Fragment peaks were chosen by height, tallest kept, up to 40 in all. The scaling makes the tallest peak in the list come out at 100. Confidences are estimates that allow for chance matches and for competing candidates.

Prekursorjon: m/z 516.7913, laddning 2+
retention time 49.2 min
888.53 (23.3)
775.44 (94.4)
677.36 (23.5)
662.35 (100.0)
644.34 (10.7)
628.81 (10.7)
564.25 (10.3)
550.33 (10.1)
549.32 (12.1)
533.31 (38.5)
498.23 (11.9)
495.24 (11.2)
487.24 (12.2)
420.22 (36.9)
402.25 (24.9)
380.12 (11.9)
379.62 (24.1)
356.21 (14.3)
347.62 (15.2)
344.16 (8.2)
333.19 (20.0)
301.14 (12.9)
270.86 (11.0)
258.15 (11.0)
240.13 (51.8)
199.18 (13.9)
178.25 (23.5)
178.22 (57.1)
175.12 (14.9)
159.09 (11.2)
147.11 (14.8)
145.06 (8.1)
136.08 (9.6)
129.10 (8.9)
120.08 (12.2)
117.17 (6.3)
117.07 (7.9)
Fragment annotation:
m/z 117.07: a2
m/z 145.06: b2
m/z 147.11: y1
m/z 159.09: immonium W
m/z 240.13: b3-H2O
m/z 258.15: b3
m/z 333.19: y2
m/z 420.22: y3
m/z 533.31: y4
m/z 644.34: y5-H2O
m/z 662.35: y5
m/z 775.44: y6
m/z 888.53: y7
Match: GSLLELSWK [0.99]
Mods: none
Formula: C48H77N11O14
Monoisotopic mass: 1031.5651 Da
Error: +2.8 ppm
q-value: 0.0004
Protein match: Uncharacterized protein (I4F81_006944, A0ACC3C3V8)
Residues: 379-387
Precursor neutral mass: 1031.568 Da
Stretches of unproven order: G1-S2

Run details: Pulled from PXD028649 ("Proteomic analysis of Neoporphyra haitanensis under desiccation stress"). This sample is of Pyropia haitanensis origin. Experimental condition: material: thalli; treatment: desiccation to 5% relative water content. The enzyme used for digestion was trypsin. Fragmentation by HCD; spectra measured on Orbitrap Fusion Lumos.